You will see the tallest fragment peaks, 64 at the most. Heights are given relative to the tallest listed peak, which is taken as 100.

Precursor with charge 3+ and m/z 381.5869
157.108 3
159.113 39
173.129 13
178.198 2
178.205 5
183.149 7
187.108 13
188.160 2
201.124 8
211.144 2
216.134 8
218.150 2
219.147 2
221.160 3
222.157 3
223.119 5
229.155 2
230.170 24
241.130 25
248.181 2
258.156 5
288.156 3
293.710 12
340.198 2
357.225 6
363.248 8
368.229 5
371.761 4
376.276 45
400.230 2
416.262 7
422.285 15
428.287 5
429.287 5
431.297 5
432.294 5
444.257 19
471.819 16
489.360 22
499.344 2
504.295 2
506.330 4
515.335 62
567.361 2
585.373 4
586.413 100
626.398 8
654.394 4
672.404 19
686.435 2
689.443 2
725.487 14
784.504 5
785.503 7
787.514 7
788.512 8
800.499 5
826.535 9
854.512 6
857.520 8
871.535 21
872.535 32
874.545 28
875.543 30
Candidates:
1. ISVTRPLK[TMT6plex] (99%)
PTMs: a TMT 6/10/11-plex tag on K8
Chemical formula: C49[13C]4H96N13[15N]O13
Intensity explained: 61%
Neutral mass: 1141.739 Da
Fragment ions:
- 376.276: y1
- 489.360: y2
- 586.413: y3
- 293.710: y3^2+
- 371.761: y4^2+
- 422.285: y5^2+
- 471.819: y6^2+
- 515.335: y7^2+
- 201.124: b2
- 654.394: b6
- 725.487: y4-NH3
- 363.248: y4-NH3^2+
- 826.535: y5-NH3
- 506.330: y7-H2O^2+
- 173.129: a2
- 626.398: a6
- 159.113: internal SV-CO
- 183.149: internal PL-CO
- 187.108: internal SV
- 211.144: internal PL
- 258.156: internal TR
- 288.156: internal SVT
- 357.225: internal VTR
- 444.257: internal SVTR
- 230.170: intact tag

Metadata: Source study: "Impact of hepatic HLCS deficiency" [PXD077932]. The sample originates from Mus musculus. Conditions of this sample: run type: fraction series; material: liver; genotype: Hlcs floxed; time: 24 h fasted; tmt mix: eGFP-injected control and iCre-injected Hlcs liver knockout; fraction: 3. The peptides result from digestion with trypsin. Tandem mass spectra were obtained on Orbitrap Fusion Lumos by means of HCD fragmentation.